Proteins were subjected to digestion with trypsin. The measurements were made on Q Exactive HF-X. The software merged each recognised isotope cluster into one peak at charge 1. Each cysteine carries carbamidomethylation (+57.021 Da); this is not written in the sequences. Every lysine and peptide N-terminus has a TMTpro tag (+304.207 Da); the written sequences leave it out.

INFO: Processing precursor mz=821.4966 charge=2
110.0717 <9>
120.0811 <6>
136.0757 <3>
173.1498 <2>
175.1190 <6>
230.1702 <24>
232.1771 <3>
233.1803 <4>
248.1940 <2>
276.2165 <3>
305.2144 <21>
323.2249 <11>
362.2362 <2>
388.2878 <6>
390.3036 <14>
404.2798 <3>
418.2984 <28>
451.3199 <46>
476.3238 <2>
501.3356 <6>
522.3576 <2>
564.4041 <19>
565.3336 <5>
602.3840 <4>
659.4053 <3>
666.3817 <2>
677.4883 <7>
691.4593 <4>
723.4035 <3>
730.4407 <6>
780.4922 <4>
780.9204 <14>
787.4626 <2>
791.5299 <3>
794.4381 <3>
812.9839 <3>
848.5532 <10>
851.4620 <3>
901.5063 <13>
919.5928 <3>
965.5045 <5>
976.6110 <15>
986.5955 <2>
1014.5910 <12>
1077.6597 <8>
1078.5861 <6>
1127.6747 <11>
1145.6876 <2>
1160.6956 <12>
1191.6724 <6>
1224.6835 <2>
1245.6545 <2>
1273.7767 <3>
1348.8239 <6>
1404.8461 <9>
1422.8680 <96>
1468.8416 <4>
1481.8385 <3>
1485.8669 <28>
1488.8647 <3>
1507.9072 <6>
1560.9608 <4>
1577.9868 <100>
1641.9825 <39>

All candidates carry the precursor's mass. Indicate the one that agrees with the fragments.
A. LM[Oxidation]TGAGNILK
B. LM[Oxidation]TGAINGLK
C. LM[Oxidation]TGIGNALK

A fits best. Matched ions (b and y): 18 for A, 14 for B and 12 for C.

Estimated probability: 0.99
Marked peaks:
- y1, 451.32
- parent, 1641.98
- b1, 418.30
- intact tag, 305.21
- y2, 564.40
- y7, 976.61
- a1, 390.30
- b7-CH4SO, 901.51
- y9-CH4SO, 1160.70
- b8-CH4SO, 1014.59
- b9-CH4SO, 1127.67
- y5, 848.55
- y8, 1077.66
- y3, 677.49
- b2-CH4SO, 501.34
- b8, 1078.59
- b9, 1191.67
- b5-CH4SO, 730.44
- b7, 965.50
- b2, 565.33
- b3-CH4SO, 602.38
- y6, 919.59
- b4, 723.40
- b4-CH4SO, 659.41
- b5, 794.44
- y4, 791.53
- b6, 851.46
- parent-NH3++, 812.98
- b3, 666.38
- b6-CH4SO, 787.46
- y9, 1224.68